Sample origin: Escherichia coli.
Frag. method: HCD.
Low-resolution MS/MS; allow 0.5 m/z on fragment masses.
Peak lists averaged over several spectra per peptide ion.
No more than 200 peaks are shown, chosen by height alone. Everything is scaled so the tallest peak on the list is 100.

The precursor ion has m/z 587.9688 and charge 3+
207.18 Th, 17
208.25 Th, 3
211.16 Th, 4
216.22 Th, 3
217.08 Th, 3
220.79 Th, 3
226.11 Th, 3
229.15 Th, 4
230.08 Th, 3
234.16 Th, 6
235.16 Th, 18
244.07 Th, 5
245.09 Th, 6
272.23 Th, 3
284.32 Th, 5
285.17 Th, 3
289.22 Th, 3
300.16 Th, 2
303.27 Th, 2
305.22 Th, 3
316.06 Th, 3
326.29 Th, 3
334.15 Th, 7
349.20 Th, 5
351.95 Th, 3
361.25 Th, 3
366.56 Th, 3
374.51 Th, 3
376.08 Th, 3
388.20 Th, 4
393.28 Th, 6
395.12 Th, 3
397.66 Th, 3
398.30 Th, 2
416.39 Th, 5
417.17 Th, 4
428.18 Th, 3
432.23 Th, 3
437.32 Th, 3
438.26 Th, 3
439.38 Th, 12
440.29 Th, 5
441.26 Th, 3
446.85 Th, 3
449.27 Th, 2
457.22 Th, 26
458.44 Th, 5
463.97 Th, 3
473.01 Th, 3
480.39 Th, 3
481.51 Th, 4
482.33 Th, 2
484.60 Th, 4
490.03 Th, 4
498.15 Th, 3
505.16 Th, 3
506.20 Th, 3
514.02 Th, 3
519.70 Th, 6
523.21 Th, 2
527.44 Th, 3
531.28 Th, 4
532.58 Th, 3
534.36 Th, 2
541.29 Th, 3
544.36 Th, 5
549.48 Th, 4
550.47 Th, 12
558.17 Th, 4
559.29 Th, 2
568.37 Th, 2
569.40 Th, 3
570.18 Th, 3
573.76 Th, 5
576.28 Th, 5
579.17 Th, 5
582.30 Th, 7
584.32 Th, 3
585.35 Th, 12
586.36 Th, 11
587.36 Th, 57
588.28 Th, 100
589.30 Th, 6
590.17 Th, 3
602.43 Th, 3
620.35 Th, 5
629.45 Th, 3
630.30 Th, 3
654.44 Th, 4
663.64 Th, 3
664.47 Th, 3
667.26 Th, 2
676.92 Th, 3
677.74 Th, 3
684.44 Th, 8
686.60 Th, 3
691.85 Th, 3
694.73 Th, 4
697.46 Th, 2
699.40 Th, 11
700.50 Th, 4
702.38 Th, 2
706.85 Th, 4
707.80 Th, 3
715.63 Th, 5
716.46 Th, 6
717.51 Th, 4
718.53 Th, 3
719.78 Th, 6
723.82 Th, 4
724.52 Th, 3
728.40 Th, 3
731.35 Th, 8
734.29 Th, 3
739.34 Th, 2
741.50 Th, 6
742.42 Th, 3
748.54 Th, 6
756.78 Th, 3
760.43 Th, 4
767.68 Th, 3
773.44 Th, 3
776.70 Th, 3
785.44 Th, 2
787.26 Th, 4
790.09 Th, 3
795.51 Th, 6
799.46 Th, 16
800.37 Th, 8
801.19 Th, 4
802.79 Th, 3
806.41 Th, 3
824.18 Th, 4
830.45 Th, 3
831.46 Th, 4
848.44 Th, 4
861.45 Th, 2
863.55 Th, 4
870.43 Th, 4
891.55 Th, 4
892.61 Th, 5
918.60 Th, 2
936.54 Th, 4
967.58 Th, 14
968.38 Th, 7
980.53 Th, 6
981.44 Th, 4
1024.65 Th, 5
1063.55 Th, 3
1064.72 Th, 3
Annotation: 457.22 = y4, 585.35 = y5 +Q, 684.44 = y6 +V, 799.46 = y7 +D, 870.43 = y8 +A, 967.58 = y9 +P, 541.29 = y10++ +N, 235.16 = b2 +SF, 334.15 = b3 +V, 534.36 = b5 +LS, 795.51 = b7 +FN, 439.38 = y4-H2O, 207.18 = a2, 800.37 = y7 iso1
Rank 1: SFVLSFNPADVQPNAR
Match confidence: confident, 99%
Other possibilities: none found
Monoisotopic mass: 1760.8846 Da; Bond coverage: 10 of 15